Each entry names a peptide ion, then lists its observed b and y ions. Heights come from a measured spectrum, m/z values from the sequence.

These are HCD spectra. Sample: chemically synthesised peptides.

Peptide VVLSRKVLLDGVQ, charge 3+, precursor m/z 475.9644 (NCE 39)
  147.076 / 100% = y1
  199.144 / 60% = b2
  246.145 / 2% = y2
  312.228 / 3% = b3
  391.766 / 8% = b7²⁺
  448.308 / 4% = b8²⁺
  555.361 / 9% = b5
  590.874 / 3% = b11²⁺
  683.456 / 13% = b6
  782.525 / 13% = b7
  871.525 / 2% = y8
  895.609 / 9% = b8
  1008.693 / 6% = b9
  1123.720 / 7% = b10
  1180.741 / 13% = b11

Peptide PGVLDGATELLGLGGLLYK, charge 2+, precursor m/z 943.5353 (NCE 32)
  147.113 / 23% = y1
  155.081 / 56% = b2
  254.150 / 100% = b3
  310.176 / 43% = y2
  367.234 / 18% = b4
  423.260 / 18% = y3
  482.261 / 48% = b5
  539.282 / 6% = b6
  610.320 / 11% = b7
  650.387 / 35% = y6
  763.471 / 9% = y7
  820.493 / 35% = y8
  933.577 / 21% = y9
  953.494 / 8% = b10
  1046.661 / 10% = y10
  1404.810 / 7% = y14
  1519.837 / 13% = y15

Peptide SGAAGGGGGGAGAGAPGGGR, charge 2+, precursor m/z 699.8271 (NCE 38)
  175.119 / 21% = y1
  216.098 / 37% = b3
  443.236 / 100% = y5
  571.295 / 51% = y7
  642.332 / 40% = y8
  699.353 / 85% = y9
  770.390 / 35% = y10
  884.433 / 25% = y12
  941.455 / 45% = y13
  998.476 / 59% = y14
  1055.498 / 56% = y15
  1112.519 / 65% = y16

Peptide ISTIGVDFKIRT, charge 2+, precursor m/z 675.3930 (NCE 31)
  120.066 / 35% = y1
  201.123 / 25% = b2
  276.167 / 9% = y2
  302.171 / 10% = b3
  389.251 / 5% = y3
  439.758 / 2% = y7²⁺
  468.269 / 15% = y8²⁺
  517.346 / 6% = y4
  524.811 / 16% = y9²⁺
  575.335 / 22% = y10²⁺
  618.851 / 30% = y11²⁺
  664.414 / 23% = y5
  779.441 / 38% = y6
  878.509 / 14% = y7
  935.531 / 100% = y8
  1048.615 / 20% = y9
  1149.663 / 12% = y10
  1236.695 / 9% = y11

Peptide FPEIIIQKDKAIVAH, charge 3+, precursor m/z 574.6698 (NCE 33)
  156.077 / 100% = y1
  245.128 / 19% = b2
  319.703 / 3% = y6²⁺
  326.182 / 13% = y3
  374.171 / 17% = b3
  377.216 / 4% = y7²⁺
  439.266 / 6% = y4
  441.264 / 5% = y8²⁺
  487.255 / 6% = b4
  505.293 / 8% = y9²⁺
  510.303 / 13% = y5
  542.805 / 1% = b9²⁺
  561.835 / 22% = y10²⁺
  600.339 / 5% = b5
  606.853 / 1% = b10²⁺
  618.377 / 29% = y11²⁺
  638.398 / 7% = y6
  642.372 / 2% = b11²⁺
  674.919 / 31% = y12²⁺
  698.914 / 1% = b12²⁺
  713.423 / 2% = b6
  739.440 / 31% = y13²⁺
  748.448 / 1% = b13²⁺
  753.425 / 9% = y7
  783.966 / 1% = b14²⁺
  787.967 / 15% = y14²⁺
  881.520 / 8% = y8
  969.577 / 1% = b8
  1009.579 / 5% = y9
  1122.663 / 6% = y10
  1235.747 / 1% = y11
  1348.831 / 2% = y12

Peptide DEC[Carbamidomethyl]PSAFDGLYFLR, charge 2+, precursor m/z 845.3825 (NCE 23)
  175.119 / 5% = y1
  245.077 / 9% = b2
  288.203 / 5% = y2
  405.107 / 53% = b3
  435.271 / 10% = y3
  502.160 / 2% = b4
  589.192 / 3% = b5
  598.335 / 11% = y4
  643.332 / 50% = y11²⁺
  660.229 / 8% = b6
  711.419 / 2% = y5
  723.348 / 82% = y12²⁺
  768.440 / 10% = y6
  787.869 / 1% = y13²⁺
  807.298 / 6% = b7
  883.467 / 18% = y7
  922.325 / 3% = b8
  979.346 / 1% = b9
  1030.536 / 31% = y8
  1092.430 / 4% = b10
  1101.573 / 10% = y9
  1188.605 / 8% = y10
  1255.494 / 3% = b11
  1285.658 / 100% = y11
  1402.562 / 2% = b12
  1445.688 / 3% = y12
  1515.646 / 1% = b13

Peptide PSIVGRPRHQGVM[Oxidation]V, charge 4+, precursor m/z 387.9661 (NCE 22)
  118.086 / 6% = y1
  185.092 / 2% = b2
  265.122 / 1% = y2
  298.176 / 1% = b3
  305.687 / 1% = b6²⁺
  334.198 / 1% = b9³⁺
  376.884 / 1% = b10³⁺
  395.892 / 14% = b11³⁺
  428.914 / 100% = b12³⁺
  477.926 / 65% = b13³⁺
  484.602 / 1% = y13³⁺
  593.334 / 7% = b11²⁺
  642.868 / 8% = b12²⁺

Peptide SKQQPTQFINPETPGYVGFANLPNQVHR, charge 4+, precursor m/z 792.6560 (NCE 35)
  175.119 / 24% = y1
  216.134 / 10% = b2
  285.156 / 1% = b5²⁺
  312.178 / 16% = y2
  335.680 / 1% = b6²⁺
  344.193 / 10% = b3
  375.704 / 10% = y6²⁺
  399.709 / 2% = b7²⁺
  411.246 / 8% = y3
  418.223 / 3% = y11³⁺
  432.246 / 2% = y7²⁺
  451.246 / 1% = y12³⁺
  472.251 / 12% = b4
  473.243 / 7% = b8²⁺
  524.786 / 1% = y9²⁺
  539.305 / 6% = y4
  569.304 / 2% = b5
  626.831 / 2% = y11²⁺
  653.348 / 12% = y5
  670.352 / 4% = b6
  676.365 / 3% = y12²⁺
  750.401 / 100% = y6
  757.897 / 1% = y13²⁺
  786.408 / 1% = y14²⁺
  798.410 / 9% = b7
  827.415 / 3% = b15²⁺
  834.934 / 15% = y15²⁺
  863.485 / 13% = y7
  885.458 / 3% = y16²⁺
  899.458 / 2% = y24³⁺
  945.479 / 12% = b8
  958.481 / 1% = b17²⁺
  977.528 / 19% = y8
  998.502 / 2% = b27³⁺
  998.505 / 2% = y18²⁺
  1027.528 / 1% = y27³⁺
  1048.565 / 21% = y9
  1058.563 / 5% = b9
  1060.526 / 1% = b19²⁺
  1172.606 / 8% = b10
  1195.633 / 8% = y10
  1252.655 / 32% = y11
  1351.723 / 10% = y12
  1514.786 / 2% = y13
  1571.808 / 3% = y14
  1668.860 / 7% = y15

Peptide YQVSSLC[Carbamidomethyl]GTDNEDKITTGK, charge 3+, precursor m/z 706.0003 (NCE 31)
  147.113 / 13% = y1
  204.134 / 14% = y2
  292.129 / 100% = b2
  305.182 / 23% = y3
  391.198 / 6% = b3
  406.230 / 24% = y4
  519.314 / 6% = y5
  639.812 / 17% = y12²⁺
  647.409 / 6% = y6
  719.828 / 29% = y13²⁺
  776.370 / 17% = y14²⁺
  819.886 / 20% = y15²⁺
  863.402 / 38% = y16²⁺
  912.936 / 34% = y17²⁺
  976.965 / 13% = y18²⁺
  1005.521 / 16% = y9
  1278.617 / 18% = y12
  1438.648 / 5% = y13

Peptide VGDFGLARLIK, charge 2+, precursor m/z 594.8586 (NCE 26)
  147.113 / 40% = y1
  157.097 / 9% = b2
  260.197 / 10% = y2
  272.124 / 38% = b3
  373.281 / 6% = y3
  408.722 / 10% = b8²⁺
  419.193 / 5% = b4
  459.300 / 100% = y8²⁺
  465.264 / 21% = b9²⁺
  476.214 / 6% = b5
  516.814 / 37% = y9²⁺
  521.806 / 7% = b10²⁺
  529.382 / 7% = y4
  545.324 / 60% = y10²⁺
  589.298 / 7% = b6
  600.419 / 29% = y5
  660.335 / 4% = b7
  713.503 / 15% = y6
  770.525 / 59% = y7
  816.436 / 8% = b8
  917.593 / 20% = y8
  929.520 / 29% = b9
  1032.620 / 9% = y9
  1042.604 / 49% = b10
  1089.641 / 16% = y10

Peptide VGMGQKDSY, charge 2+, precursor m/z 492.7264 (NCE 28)
  157.097 / 23% = b2
  182.081 / 100% = y1
  269.113 / 10% = y2
  414.681 / 23% = y7²⁺
  512.235 / 15% = y4
  697.315 / 55% = y6
  716.340 / 8% = b7
  803.372 / 22% = b8
  828.356 / 28% = y7
  885.377 / 77% = y8